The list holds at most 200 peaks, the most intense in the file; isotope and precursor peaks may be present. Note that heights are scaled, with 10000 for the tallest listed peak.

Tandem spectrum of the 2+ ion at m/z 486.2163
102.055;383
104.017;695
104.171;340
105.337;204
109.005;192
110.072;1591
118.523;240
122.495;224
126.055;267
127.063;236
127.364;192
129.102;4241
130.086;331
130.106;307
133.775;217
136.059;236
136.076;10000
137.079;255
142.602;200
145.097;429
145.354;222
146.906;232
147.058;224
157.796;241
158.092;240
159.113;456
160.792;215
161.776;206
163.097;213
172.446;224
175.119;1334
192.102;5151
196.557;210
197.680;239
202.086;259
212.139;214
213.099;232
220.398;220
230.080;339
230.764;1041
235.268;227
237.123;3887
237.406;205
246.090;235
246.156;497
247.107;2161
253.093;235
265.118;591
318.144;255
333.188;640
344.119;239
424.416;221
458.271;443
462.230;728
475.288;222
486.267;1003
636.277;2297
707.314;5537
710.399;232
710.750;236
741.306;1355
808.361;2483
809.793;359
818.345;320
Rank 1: YTAC[Propionamide]ESAR
P(correct): 90%
Formula: C39H62N12O15S
Calculated mass: 970.4178 Da
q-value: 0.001
From protein: Prothrombin (F2, P00735)
Protein positions: 88-95
Taxon: Bos taurus
Measured neutral mass: 970.418 Da
Residues whose order the peaks leave open: none
Ion assignments: imm E at 102.06, imm Y at 136.08, imm Y 13C at 137.08, y1-NH3 at 158.09, y1 at 175.12, a2 at 237.12, int(AC[Propionamide]) at 246.09, y2 at 246.16, b2-H2O at 247.11, b2 at 265.12, b3-H2O at 318.14, y3 at 333.19, y4 at 462.23, y5 at 636.28, y6 at 707.31, y7 at 808.36

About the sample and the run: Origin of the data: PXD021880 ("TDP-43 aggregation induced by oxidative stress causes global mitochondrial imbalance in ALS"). The sample originates from Mus musculus. Peptides were generated by digestion with trypsin. What were the spectra measured on? Q Exactive HF. Fragments with a clear isotope pattern were recalculated as singly charged ions.